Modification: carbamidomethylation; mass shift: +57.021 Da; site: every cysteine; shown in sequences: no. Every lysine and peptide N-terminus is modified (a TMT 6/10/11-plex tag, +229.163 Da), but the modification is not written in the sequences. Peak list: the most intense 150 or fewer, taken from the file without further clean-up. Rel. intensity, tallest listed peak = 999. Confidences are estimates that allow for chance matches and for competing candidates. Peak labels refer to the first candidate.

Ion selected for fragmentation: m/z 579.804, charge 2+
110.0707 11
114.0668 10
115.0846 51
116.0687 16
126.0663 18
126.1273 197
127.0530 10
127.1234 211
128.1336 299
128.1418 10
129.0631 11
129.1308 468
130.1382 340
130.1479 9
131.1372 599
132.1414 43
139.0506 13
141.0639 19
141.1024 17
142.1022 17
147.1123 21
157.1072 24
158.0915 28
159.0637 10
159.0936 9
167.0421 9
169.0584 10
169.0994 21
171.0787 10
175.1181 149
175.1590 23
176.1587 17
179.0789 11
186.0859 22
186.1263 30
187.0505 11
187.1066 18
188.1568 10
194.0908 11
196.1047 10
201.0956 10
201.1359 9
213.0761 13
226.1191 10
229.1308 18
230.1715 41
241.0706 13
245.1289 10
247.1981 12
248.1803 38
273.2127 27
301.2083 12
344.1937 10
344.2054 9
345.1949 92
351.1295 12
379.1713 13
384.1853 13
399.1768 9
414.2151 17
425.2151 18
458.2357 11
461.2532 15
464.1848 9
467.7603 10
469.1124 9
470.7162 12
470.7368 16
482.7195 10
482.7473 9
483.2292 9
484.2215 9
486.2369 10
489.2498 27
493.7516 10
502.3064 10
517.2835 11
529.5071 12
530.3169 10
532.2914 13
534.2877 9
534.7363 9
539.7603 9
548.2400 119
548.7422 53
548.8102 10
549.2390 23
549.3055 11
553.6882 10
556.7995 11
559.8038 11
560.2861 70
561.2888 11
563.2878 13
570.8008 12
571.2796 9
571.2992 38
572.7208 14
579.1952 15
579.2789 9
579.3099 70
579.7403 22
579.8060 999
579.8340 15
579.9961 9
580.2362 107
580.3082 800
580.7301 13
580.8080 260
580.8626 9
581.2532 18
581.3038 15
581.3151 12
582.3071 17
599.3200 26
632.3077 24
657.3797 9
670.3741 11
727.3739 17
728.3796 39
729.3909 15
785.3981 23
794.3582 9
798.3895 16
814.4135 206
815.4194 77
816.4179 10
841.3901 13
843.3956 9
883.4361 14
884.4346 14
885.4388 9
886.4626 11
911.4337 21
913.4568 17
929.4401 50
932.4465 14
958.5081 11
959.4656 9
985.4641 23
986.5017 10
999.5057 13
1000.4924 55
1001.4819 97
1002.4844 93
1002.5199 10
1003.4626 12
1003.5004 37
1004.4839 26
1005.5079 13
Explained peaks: reporter ion = 126.1273; reporter ion = 127.1234; reporter ion = 128.1336; reporter ion = 128.1418; reporter ion = 129.1308; reporter ion = 130.1382; reporter ion = 130.1479; reporter ion = 131.1372; reporter ion+i = 132.1414; y1-H2O = 157.1072; y1-NH3 = 158.0915; y1 = 175.1181; GAP internal = 226.1191; y2-NH3 = 229.1308; whole tag = 230.1715; b1 = 345.1949; b2-H2O = 414.2151; PAGQA internal = 425.2151; a3 = 461.2532; b3 = 489.2498; a4 = 532.2914; b4 = 560.2861; b4+i = 561.2888; prec-H2O^2 = 570.8008; prec-NH3^2 = 571.2992; prec^2 = 579.8060; y6 = 599.3200; y8 = 727.3739; b6 = 728.3796; b7 = 785.3981; y9 = 814.4135; y9+i = 815.4194; y9+2i = 816.4179; b8 = 913.4568
Peptide call: N[Deamidated]SGAPAGQAR
Posterior probability: 99%
Not ruled out: none
Mods: deamidation on N1
Elemental formula: C44[13C]4H80N15[15N]O17
Share of listed intensity explained: 57%
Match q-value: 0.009
From protein: Component of cytosolic 80S ribosome and 60S large subunit (HaLaN_04499, A0A699YJE5)
Location: 96-105
Neutral mass: 1157.593 Da

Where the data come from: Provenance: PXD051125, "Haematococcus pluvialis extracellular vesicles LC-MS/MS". Sample conditions: organism: Haematococcus pluvialis; material: extracellular vesicles from culture medium; treatment: high light (350 µmol/m2/s) and sodium acetate (45 mM) stress; extract: exosome protein extraction kit, tryptic peptides; method: TMT labelling, HPLC fractionation, LC-MS/MS. The protease used was trypsin.